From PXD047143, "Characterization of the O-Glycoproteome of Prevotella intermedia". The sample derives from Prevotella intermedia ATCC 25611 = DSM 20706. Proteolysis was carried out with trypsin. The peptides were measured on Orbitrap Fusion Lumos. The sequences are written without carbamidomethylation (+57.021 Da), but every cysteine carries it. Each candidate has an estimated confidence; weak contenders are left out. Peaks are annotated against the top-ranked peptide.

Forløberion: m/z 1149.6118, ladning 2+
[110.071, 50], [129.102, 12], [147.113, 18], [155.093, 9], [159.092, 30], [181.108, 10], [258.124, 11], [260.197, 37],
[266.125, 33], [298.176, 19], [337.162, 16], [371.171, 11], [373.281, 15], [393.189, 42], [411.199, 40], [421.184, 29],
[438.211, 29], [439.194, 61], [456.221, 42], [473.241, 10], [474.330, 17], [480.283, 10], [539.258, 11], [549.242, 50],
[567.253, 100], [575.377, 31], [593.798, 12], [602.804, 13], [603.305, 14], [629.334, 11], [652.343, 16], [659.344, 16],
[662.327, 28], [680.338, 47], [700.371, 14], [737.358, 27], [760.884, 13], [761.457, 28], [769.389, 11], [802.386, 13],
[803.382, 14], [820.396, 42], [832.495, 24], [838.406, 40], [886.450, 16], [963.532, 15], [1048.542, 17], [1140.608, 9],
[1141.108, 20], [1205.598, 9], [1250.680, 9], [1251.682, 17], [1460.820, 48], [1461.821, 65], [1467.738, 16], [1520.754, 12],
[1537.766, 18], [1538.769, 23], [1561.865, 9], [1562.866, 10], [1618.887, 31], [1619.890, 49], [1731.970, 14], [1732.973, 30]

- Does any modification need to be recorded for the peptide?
  No modification to report.

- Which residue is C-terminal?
  K = lysine.

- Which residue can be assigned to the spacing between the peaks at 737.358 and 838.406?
  The spacing of 101.048 matches threonine (T), whose residue mass is 101.048.

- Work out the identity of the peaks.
  110.07  imm. H
129.10  y1-H2O
147.11  y1
159.09  imm. W
258.12  internal AW
260.20  y2
266.13  internal HQ
298.18  internal PIS
337.16  internal AHQ
373.28  y3
411.20  a4
421.18  b4-H2O
438.21  internal TAHQ
439.19  b4
474.33  y4
539.26  a5
549.24  b5-H2O
567.25  b5
575.38  y5
602.80  b12-H2O^2+
603.31  b12-H2O^2+ M+1
629.33  internal PISSLM
652.34  a6
659.34  b13-H2O^2+
662.33  b6-H2O
680.34  b6
737.36  b7
761.46  y6
769.39  b15^2+
820.40  b8-H2O
832.50  y7
838.41  b8
963.53  y8
1048.54  b10
1140.61  prec-H2O^2+
1141.11  prec-NH3^2+
1250.68  y11
1460.82  y13
1461.82  y13 M+1
1520.75  b15-NH3
1537.77  b15
1538.77  b15 M+1
1561.87  y14
1562.87  y14 M+1
1618.89  y15
1619.89  y15 M+1
1731.97  y16

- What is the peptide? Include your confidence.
  ETAHQLGTPISSLMAWTTILK
Estimated confidence: near certain
Alternative assignments: none

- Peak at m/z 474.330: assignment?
  m/z 474.330 corresponds to y4, i.e. the last 4 residues (TILK), charge 1+.